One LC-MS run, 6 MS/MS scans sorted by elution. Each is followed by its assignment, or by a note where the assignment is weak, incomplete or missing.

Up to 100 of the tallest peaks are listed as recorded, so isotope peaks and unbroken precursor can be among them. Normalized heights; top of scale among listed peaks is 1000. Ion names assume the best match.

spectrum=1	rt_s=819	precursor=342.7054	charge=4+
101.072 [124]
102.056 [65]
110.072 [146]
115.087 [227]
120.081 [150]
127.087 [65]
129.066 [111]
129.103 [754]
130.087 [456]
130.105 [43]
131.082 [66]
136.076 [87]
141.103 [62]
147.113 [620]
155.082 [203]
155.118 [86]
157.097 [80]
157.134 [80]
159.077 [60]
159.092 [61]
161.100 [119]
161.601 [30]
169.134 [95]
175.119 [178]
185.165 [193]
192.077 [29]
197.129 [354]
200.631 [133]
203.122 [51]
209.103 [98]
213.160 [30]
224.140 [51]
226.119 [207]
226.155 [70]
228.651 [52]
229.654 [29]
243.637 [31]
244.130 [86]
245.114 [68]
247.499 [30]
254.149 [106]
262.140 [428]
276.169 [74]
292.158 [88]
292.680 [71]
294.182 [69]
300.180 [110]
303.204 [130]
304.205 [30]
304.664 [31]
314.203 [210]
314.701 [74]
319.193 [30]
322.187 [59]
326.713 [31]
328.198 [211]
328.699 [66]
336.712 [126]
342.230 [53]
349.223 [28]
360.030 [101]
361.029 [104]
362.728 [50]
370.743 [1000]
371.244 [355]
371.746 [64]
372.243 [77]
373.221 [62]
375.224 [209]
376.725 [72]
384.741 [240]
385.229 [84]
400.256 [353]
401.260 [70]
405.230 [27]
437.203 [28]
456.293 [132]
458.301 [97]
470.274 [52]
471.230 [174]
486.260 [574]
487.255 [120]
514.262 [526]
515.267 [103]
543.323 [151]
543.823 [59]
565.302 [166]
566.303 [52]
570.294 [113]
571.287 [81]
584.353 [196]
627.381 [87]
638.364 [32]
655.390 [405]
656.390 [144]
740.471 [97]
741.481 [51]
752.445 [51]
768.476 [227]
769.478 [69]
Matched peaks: 147.113 is y1, 262.140 is y2, 375.224 is y3, 584.353 is b4, 292.680 is b4++, 655.390 is b5, 328.198 is b5++, 768.476 is b6, 384.741 is b6++, 129.103 is y1-H2O, 130.087 is y1-NH3, 244.130 is y2-H2O, 245.114 is y2-NH3, 486.260 is y4-NH3, 292.158 is y5-NH3++, 638.364 is b5-NH3, 319.193 is b5-H2O++, 470.274 is int RIEA, 101.072 is imm Q, 102.056 is imm E, 130.105 is y1-H2O M+1, 328.699 is b5++ M+1, 656.390 is b5 M+1, 769.478 is b6 M+1
Putative peptide: [Carbamidomethyl]-KRIEAIPQIDK
Estimated confidence: 0.45
Not ruled out: K[Carbamidomethyl]RIEAIPQIDK (prob. 0.20); KRIE[Carbamidomethyl]AIPQIDK (prob. 0.10)

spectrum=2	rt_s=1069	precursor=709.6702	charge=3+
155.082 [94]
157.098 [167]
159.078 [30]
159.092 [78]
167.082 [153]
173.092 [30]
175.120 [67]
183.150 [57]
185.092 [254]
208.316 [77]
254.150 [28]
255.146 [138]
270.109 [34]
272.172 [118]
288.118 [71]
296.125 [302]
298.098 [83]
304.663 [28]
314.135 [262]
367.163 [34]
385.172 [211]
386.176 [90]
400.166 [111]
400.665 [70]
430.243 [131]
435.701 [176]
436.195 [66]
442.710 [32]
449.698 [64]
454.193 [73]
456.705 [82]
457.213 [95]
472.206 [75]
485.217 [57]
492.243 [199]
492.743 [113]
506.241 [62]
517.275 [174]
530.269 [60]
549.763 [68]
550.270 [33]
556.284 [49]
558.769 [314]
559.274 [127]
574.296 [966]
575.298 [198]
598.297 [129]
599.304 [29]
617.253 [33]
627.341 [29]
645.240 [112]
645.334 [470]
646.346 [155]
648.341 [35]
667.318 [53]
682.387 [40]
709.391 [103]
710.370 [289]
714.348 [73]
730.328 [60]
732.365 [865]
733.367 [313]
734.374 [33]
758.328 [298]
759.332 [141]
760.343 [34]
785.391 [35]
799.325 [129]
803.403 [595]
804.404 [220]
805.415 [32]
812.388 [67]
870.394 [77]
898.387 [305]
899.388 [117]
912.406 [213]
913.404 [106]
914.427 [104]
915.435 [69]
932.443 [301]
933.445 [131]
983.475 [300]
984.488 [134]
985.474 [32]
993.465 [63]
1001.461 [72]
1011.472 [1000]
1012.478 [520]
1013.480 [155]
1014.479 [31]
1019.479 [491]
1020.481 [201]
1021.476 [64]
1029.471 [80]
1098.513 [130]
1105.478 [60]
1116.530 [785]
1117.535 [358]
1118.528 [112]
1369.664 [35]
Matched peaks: 175.120 is y1, 272.172 is y2, 430.243 is y4, 517.275 is y5, 574.296 is y6, 645.334 is y7, 732.365 is y8, 803.403 is y9, 932.443 is y10, 1019.479 is y11, 1116.530 is y12, 558.769 is y12++, 1369.664 is y15, 598.297 is b5, 758.328 is b6, 912.406 is b8, 456.705 is b8++, 1011.472 is b9, 506.241 is b9++, 255.146 is y2-NH3, 556.284 is y6-H2O, 714.348 is y8-H2O, 785.391 is y9-H2O, 914.427 is y10-H2O, 1001.461 is y11-H2O, 1098.513 is y12-H2O, 549.763 is y12-H2O++, 993.465 is b9-H2O, 183.150 is a2, 983.475 is a9, 155.082 is int PG, 157.098 is int GV, 159.078 is int AS, 167.082 is int PS-H2O, 185.092 is int PS, 254.150 is int PGV, 270.109 is int SEA-H2O, 288.118 is int SEA, 296.125 is int PSE-H2O, 298.098 is int HC[Carbamidomethyl], 314.135 is int PSE, 385.172 is int PSEA, 472.206 is int PSEAS, 485.217 is int PSYH, 386.176 is int PSEA M+1, 559.274 is y12++ M+1, 575.298 is y6 M+1, 599.304 is b5 M+1, 733.367 is y8 M+1, 734.374 is y8 M+2, 759.332 is b6 M+1, 804.404 is y9 M+1, 805.415 is y9 M+2, 913.404 is b8 M+1, 915.435 is y10-H2O M+1, 933.445 is y10 M+1, 1012.478 is b9 M+1, 1013.480 is b9 M+2, 1014.479 is b9 M+3, 1020.481 is y11 M+1, 1021.476 is y11 M+2, 1117.535 is y12 M+1, 1118.528 is y12 M+2
Putative peptide: LPSYHC[Carbamidomethyl]PGVPSEASAGSGTPR
Estimated confidence: 0.99
Not ruled out: -
Precursor error: +1.7 ppm
Bond coverage: 14 of 20

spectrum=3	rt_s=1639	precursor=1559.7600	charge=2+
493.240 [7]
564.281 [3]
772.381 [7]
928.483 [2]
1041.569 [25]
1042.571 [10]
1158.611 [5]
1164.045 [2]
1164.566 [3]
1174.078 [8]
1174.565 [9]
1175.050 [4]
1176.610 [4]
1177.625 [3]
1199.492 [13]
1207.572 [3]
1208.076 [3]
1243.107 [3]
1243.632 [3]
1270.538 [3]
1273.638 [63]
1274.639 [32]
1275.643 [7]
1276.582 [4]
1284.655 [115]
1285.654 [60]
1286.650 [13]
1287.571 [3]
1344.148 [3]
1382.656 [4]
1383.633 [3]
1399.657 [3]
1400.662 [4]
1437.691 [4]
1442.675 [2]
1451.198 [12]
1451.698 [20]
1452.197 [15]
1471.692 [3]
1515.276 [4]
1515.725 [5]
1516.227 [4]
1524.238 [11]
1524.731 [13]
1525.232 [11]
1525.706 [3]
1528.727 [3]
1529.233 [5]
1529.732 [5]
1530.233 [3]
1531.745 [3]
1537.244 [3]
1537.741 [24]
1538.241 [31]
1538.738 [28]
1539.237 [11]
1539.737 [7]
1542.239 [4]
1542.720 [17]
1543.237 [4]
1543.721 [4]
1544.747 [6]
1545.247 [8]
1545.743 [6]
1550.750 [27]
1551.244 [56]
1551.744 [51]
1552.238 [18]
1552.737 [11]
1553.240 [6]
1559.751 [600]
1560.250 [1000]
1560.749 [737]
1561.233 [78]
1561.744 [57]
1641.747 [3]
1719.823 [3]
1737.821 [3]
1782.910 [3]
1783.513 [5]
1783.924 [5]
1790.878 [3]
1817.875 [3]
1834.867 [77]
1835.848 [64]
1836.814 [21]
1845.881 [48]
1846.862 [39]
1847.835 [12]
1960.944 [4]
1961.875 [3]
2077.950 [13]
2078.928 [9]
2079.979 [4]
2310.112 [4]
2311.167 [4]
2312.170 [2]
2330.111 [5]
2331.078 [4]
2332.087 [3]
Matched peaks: 772.381 is y8, 928.483 is y9, 1041.569 is y10, 1284.655 is y13, 1399.657 is y14, 1641.747 is y17, 1845.881 is y19, 1207.572 is y24++, 1243.107 is y25++, 1344.148 is y27++, 1524.238 is y31++, 1158.611 is b12, 1273.638 is b13, 1719.823 is b18, 1834.867 is b19, 2077.950 is b22, 1174.078 is b24++, 1451.198 is b29++, 1382.656 is y14-NH3, 2310.112 is y23-NH3, 1515.725 is y31-NH3++, 2330.111 is b24-NH3, 1442.675 is b29-NH3++, 1550.750 is precursor-H2O++, 1559.751 is precursor++, 1042.571 is y10 M+1, 1208.076 is y24++ M+1, 1274.639 is b13 M+1, 1275.643 is b13 M+2, 1285.654 is y13 M+1, 1286.650 is y13 M+2, 1400.662 is y14 M+1, 1451.698 is b29++ M+1, 1452.197 is b29++ M+2, 1516.227 is y31-NH3++ M+1, 1524.731 is y31++ M+1, 1525.232 is y31++ M+2, 1551.244 is precursor-H2O++ M+1, 1551.744 is precursor-H2O++ M+2, 1552.238 is precursor-H2O++ M+3, 1560.250 is precursor++ M+1, 1560.749 is precursor++ M+2
Putative peptide: ATATSTTASPLRDGFGGQDGGELRPLQSEGAA
Estimated confidence: 0.99
Not ruled out: -
Precursor error: +2.9 ppm
Bond coverage: 13 of 31

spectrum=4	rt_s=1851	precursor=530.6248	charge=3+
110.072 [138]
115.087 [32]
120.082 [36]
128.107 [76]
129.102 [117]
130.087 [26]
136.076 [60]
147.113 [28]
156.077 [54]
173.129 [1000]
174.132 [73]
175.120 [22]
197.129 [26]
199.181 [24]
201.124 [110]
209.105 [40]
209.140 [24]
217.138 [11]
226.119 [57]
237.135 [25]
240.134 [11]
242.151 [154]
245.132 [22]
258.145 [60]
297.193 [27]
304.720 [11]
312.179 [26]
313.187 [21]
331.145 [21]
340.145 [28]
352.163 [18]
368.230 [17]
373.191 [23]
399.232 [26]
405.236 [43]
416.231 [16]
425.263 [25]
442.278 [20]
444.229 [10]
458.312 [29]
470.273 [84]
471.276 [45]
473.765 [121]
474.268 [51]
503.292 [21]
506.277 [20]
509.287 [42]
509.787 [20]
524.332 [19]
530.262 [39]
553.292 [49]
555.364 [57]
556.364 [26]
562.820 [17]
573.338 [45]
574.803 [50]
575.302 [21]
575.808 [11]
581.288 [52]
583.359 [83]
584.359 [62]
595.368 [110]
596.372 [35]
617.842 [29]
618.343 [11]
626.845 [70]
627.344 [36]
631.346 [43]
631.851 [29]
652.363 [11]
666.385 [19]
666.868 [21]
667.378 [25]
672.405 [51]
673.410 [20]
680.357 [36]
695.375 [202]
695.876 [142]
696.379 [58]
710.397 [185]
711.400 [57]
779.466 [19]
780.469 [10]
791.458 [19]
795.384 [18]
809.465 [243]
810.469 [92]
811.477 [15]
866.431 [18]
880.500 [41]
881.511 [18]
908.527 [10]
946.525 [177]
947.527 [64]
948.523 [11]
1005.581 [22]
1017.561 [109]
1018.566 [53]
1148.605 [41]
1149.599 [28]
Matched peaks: 156.077 is y1, 312.179 is y2, 425.263 is y3, 524.332 is y4, 595.368 is y5, 710.397 is y6, 809.465 is y7, 405.236 is y7++, 946.525 is y8, 473.765 is y8++, 1017.561 is y9, 509.287 is y9++, 1148.605 is y10, 574.803 is y10++, 631.346 is y11++, 666.868 is y12++, 695.375 is y13++, 201.124 is b2, 258.145 is b3, 791.458 is y7-H2O, 240.134 is b3-H2O, 173.129 is a2, 209.105 is int AH, 209.140 is int HV-CO, 217.138 is int LM-CO, 237.135 is int HV, 242.151 is int IGA, 245.132 is int LM, 340.145 is int MAH, 352.163 is int HVD, 373.191 is int GALM, 110.072 is imm H, 174.132 is a2 M+1, 474.268 is y8++ M+1, 509.787 is y9++ M+1, 575.302 is y10++ M+1, 575.808 is y10++ M+2, 596.372 is y5 M+1, 631.851 is y11++ M+1, 695.876 is y13++ M+1, 696.379 is y13++ M+2, 711.400 is y6 M+1, 810.469 is y7 M+1, 811.477 is y7 M+2, 947.527 is y8 M+1, 948.523 is y8 M+2, 1018.566 is y9 M+1, 1149.599 is y10 M+1
Putative peptide: SIGALMAHVDAVIRH
Estimated confidence: 0.99
Not ruled out: -
Precursor error: +1.1 ppm
Bond coverage: 13 of 14

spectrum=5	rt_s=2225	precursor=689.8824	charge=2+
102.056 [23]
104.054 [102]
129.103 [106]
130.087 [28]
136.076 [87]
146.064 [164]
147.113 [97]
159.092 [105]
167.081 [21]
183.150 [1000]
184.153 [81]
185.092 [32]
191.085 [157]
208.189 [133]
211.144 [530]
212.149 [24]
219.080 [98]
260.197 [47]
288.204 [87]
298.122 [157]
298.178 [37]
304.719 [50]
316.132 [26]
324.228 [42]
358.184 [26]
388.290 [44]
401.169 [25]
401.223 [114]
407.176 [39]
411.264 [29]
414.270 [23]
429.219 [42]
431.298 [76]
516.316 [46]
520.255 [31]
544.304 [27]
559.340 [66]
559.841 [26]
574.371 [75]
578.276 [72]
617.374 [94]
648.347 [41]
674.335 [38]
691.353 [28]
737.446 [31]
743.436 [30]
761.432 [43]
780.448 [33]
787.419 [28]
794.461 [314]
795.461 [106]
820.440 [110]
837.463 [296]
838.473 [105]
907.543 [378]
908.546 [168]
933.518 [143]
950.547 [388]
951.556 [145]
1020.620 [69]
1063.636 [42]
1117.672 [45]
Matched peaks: 147.113 is y1, 260.197 is y2, 431.298 is y3, 617.374 is y4, 780.448 is y5, 837.463 is y6, 950.547 is y7, 1063.636 is y8, 219.080 is b2, 316.132 is b3, 429.219 is b4, 129.103 is y1-H2O, 130.087 is y1-NH3, 414.270 is y3-NH3, 820.440 is y6-NH3, 933.518 is y7-NH3, 298.122 is b3-H2O, 191.085 is a2, 401.223 is a4, 298.178 is int SPI, 324.228 is int PIL, 411.264 is int SPIL, 520.255 is int LGYW, 578.276 is int GYWK[Carbamyl], 104.054 is imm M, 136.076 is imm Y, 159.092 is imm W, 838.473 is y6 M+1, 951.556 is y7 M+1
Putative peptide: MSPILGYWK[Carbamyl]IK
Estimated confidence: 0.90
Not ruled out: -
Precursor error: +1.7 ppm
Bond coverage: 9 of 10

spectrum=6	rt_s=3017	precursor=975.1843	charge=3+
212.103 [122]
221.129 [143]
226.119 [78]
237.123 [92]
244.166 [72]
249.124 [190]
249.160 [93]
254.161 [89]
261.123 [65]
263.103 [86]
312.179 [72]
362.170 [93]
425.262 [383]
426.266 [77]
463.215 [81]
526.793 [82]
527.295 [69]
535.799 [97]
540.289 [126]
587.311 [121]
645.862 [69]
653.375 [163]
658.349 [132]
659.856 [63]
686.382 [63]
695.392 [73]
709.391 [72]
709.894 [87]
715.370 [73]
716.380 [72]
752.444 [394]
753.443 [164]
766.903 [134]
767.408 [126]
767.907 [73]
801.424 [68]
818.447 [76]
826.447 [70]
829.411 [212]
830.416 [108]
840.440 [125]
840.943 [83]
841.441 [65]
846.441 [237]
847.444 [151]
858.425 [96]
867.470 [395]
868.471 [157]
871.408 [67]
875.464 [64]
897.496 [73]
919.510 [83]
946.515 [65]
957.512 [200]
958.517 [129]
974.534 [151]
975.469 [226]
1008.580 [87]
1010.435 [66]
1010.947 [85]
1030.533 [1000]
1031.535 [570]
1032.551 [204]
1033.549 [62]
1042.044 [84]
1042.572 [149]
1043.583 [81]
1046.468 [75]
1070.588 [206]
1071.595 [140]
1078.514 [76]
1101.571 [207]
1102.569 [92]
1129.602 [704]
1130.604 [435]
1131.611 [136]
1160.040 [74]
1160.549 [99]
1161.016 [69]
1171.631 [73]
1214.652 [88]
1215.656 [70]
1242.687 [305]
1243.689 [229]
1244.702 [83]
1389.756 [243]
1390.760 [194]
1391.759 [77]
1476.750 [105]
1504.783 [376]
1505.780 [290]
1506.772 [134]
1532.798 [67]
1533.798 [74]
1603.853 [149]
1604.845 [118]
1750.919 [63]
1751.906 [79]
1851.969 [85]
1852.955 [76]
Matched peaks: 312.179 is y2, 425.262 is y3, 540.289 is y4, 653.375 is y5, 752.444 is y6, 867.470 is y7, 1030.533 is y8, 1129.602 is y9, 1242.687 is y10, 1389.756 is y11, 1504.783 is y12, 1603.853 is y13, 1750.919 is y14, 1851.969 is y15, 254.161 is b2, 587.311 is b4, 658.349 is b5, 715.370 is b6, 829.411 is b7, 957.512 is b8, 1070.588 is b9, 535.799 is b9++, 1171.631 is b10, 659.856 is b11++, 709.391 is b12++, 1532.798 is b13, 766.903 is b13++, 840.440 is b14++, 946.515 is b16++, 686.382 is y11-H2O++, 526.793 is b9-H2O++, 221.129 is int TF-CO, 249.124 is int TF, 263.103 is int DF, 362.170 is int FVD, 426.266 is y3 M+1, 527.295 is b9-H2O++ M+1, 709.894 is b12++ M+1, 753.443 is y6 M+1, 767.408 is b13++ M+1, 767.907 is b13++ M+2, 830.416 is b7 M+1, 840.943 is b14++ M+1, 841.441 is b14++ M+2, 868.471 is y7 M+1, 958.517 is b8 M+1, 1031.535 is y8 M+1, 1071.595 is b9 M+1, 1130.604 is y9 M+1, 1131.611 is y9 M+2, 1243.689 is y10 M+1, 1244.702 is y10 M+2, 1390.760 is y11 M+1, 1391.759 is y11 M+2, 1505.780 is y12 M+1, 1506.772 is y12 M+2, 1533.798 is b13 M+1, 1604.845 is y13 M+1
Putative peptide: RPWFAGNKITFVDFLVYDVLDLHR as its M+2 isotope
Estimated confidence: 0.90
Not ruled out: -
Bond coverage: 20 of 23

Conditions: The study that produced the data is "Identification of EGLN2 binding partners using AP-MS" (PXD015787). Derived from Homo sapiens. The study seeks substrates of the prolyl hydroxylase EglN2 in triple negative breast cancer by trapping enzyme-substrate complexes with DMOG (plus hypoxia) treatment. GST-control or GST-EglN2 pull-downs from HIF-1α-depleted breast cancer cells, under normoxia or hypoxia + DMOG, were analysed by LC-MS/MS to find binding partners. The sample: material: cell lysate GST pull-down; extract: GST affinity purification, tryptic peptides. The proteins underwent trypsin digestion. Acquired on Q Exactive with HCD.